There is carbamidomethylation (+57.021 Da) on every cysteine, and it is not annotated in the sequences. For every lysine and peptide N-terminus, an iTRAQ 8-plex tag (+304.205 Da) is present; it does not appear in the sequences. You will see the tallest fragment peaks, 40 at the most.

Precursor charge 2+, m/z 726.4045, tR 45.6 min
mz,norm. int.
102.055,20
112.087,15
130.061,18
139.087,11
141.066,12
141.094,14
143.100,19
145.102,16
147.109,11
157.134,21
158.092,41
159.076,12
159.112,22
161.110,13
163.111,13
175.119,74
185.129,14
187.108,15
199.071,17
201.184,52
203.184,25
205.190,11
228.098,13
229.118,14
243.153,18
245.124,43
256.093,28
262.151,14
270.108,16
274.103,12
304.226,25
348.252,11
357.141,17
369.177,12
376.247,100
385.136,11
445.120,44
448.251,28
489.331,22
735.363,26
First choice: AIIDGTESVSR
Posterior probability: 0.99
Calculated mass: 1450.7934 Da
Share of listed intensity explained: 47%
From protein: Receptor-type tyrosine-protein phosphatase zeta (Ptprz1, Q62656)
What each peak is: Imm-E (102.055), Imm-R-NH3 (112.087), y1-NH3 (158.092), y1 (175.119), y2-NH3 (245.124), int DGT-H2O (256.093), y2 (262.151), int DGT (274.103), a1 (348.252), b1 (376.247), y4 (448.251), b2 (489.331), y7 (735.363)

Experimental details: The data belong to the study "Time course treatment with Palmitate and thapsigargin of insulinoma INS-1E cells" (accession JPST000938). The specimen is from Rattus rattus. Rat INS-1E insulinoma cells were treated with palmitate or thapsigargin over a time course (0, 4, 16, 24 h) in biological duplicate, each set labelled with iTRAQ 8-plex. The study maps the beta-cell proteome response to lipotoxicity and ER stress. Conditions of this sample: material: INS-1E insulinoma cells; strain: INS-1E. Proteolytic enzyme: trypsin. Acquisition details: instrument LTQ Orbitrap Velos, fragmentation HCD.